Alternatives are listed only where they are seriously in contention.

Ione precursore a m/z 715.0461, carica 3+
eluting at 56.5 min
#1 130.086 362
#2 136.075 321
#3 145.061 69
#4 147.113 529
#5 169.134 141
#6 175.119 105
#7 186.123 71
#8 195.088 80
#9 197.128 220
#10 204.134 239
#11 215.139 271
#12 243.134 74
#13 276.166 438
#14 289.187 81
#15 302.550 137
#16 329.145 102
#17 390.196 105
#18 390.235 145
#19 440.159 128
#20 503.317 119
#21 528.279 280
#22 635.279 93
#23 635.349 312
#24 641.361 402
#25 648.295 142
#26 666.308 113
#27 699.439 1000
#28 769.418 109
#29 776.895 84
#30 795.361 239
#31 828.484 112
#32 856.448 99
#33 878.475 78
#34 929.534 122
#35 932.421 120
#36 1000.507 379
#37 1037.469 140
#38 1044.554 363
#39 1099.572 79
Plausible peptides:
1. KAQEALQSSGVDTEPVLTAAK, probability 99%
Chemical formula: C91H155N25O34
Theoretical neutral mass: 2142.1168 Da
Precursor error: -0.2 ppm
Protein match: Rhodanese domain-containing protein (KK1_003001, A0A151SPJ4)
Organism: Cajanus cajan
Order not shown by the fragments: K1-A5, S9-G10, P15-V16
What each peak is: y(1)+ 147.113, y(3)+ 289.187, y(4)+ 390.235, y(5)+ 503.317, y(7)+ 699.439, y(8)+ 828.484, y(9)+ 929.534, y(10)+ 1044.554, b(5)+ 528.279, b(6)+ 641.361, b(7)+ 769.418, b(8)+ 856.448, b(10)+ 1000.507, b(11)+ 1099.572, y(1)-NH3+ 130.086, SG internal 145.061, PV-CO internal 169.134, PV internal 197.128, LT internal 215.139, AQE internal 329.145

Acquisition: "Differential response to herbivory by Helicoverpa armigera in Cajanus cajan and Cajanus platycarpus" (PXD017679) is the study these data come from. The material is from Cajanus cajan. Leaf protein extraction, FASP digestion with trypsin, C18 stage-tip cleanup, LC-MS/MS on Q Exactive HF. The sample: material: leaf. Enzymatic digestion was performed using trypsin. Instrument: Q Exactive HF.